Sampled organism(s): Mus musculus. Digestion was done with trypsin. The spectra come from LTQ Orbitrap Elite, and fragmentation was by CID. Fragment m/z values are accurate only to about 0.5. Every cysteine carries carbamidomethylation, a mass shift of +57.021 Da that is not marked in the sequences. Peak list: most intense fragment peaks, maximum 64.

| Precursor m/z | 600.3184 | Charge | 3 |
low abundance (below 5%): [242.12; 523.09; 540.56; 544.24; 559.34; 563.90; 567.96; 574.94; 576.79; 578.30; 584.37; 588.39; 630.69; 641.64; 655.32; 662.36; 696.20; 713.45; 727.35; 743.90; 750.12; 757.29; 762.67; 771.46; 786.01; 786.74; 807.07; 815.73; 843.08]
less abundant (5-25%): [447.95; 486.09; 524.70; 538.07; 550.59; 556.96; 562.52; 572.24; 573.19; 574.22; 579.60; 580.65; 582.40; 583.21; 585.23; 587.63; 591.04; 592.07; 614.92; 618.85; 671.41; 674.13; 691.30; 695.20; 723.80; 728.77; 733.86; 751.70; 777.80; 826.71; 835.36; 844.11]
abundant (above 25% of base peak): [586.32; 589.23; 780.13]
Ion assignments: none made
Top candidate: no peptide assigned
Neutral mass: 1797.933 Da